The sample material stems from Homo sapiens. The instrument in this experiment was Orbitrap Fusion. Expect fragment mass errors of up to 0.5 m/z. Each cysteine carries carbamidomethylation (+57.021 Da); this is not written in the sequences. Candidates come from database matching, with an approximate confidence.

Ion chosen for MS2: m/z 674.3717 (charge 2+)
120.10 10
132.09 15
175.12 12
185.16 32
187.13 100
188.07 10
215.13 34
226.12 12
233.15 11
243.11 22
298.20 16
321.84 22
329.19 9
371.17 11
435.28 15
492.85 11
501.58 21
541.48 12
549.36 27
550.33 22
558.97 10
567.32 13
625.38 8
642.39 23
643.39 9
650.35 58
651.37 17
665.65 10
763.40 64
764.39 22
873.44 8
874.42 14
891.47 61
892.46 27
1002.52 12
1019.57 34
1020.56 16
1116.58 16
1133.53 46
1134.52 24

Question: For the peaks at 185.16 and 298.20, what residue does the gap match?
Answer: Subtraction gives 113.04, which matches the residue mass of leucine or isoleucine (L/I) (113.08).

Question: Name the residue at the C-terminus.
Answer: The residue is arginine (R).

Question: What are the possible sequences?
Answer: TLNQQLTNHIR[+10.0083]
Confidence: 0.99

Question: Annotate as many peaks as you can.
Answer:
a2	187.13
y6	763.40
y7	891.47
y5	650.35
y9	1133.53
b2	215.13
y8	1019.57
y1	185.16
y4	549.36
y7 13C	892.46
y9 13C	1134.52
y6 13C	764.39
y5 13C	651.37
y2	298.20
y9-NH3	1116.58
y8 13C	1020.56
y3	435.28
y7-NH3	874.42
b5-H2O or y9²⁺	567.32
y8-NH3	1002.52
parent-H2O²⁺	665.65
b3	329.19
y7-H2O	873.44

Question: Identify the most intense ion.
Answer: For m/z 187.13, the assignment is a2: the first 2 residues (TL), charge 1+, minus CO.